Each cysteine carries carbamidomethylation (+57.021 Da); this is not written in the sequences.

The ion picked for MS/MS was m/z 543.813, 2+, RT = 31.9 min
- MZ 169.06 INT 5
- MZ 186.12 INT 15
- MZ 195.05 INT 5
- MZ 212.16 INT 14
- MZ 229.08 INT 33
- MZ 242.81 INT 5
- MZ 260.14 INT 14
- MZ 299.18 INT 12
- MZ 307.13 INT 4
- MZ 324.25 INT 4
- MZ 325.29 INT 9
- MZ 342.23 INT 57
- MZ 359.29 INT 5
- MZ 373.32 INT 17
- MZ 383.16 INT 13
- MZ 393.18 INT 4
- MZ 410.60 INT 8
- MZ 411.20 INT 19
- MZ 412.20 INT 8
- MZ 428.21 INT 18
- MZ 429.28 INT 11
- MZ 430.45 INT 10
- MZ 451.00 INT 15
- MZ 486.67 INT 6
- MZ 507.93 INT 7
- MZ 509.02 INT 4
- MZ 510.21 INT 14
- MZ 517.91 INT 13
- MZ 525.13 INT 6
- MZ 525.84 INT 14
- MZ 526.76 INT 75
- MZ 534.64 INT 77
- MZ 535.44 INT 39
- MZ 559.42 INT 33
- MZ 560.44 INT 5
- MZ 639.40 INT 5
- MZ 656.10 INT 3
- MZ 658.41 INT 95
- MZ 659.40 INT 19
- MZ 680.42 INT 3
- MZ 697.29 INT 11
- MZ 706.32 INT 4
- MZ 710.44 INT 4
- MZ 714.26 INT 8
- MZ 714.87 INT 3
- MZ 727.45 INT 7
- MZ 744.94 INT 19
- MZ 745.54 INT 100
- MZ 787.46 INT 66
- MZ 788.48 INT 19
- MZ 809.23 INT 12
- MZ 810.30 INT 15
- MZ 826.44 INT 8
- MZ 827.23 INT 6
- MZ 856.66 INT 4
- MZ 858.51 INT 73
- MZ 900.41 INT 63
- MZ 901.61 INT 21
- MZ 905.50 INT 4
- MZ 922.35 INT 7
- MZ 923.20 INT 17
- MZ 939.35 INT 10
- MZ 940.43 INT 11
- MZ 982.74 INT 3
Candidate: NNLSDGILLK - secure, 99%
Modified residues: none | Formula: C47H83N13O16 | Calculated monoisotopic mass: 1085.6081 Da | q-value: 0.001 | From protein: nicotinate-nucleotide diphosphorylase (carboxylating) (nadC, A0ABY6HGB4) | Species: Acetobacterium wieringae
Peak assignments:
* 745.54 = y7
* 658.41 = y6
* 534.64 = p-H2O 2+
* 858.51 = y8
* 342.23 = b3
* 229.08 = b2
* 411.20 = b4-H2O
* 659.40 = y6 M+1
* 373.32 = y3
* 810.30 = b8-NH3
* 260.14 = y2
* 212.16 = b2-NH3
* 697.29 = b7-NH3
* 940.43 = b9
* 325.29 = b3-NH3
* 714.26 = b7
* 727.45 = y7-H2O
* 324.25 = b3-H2O

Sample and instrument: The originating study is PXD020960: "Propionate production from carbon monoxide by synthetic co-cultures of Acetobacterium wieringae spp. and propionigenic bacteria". Organisms in this study: Acetobacterium wieringae and Anaerotignum neopropionicum DSM 3847. Recorded for this sample: strain: Acetobacterium wieringae strain JM + Anaerotignum neopropionicum DSM 3847; material: cell pellet; treatment: carbon monoxide with 20 mM acetate; medium: basal medium with 1 mM formate, 0.1 g/L yeast extract, 20 mM acetate, CO/N2/CO2 (50:30:20) headspace; time: day 15; extract: SDS lysate, in-gel trypsin digest; fraction: gel slice 3. Digestion protease: trypsin. Fragmentation by CID; spectra measured on LTQ Orbitrap. Fragment m/z values are accurate only to about 0.5.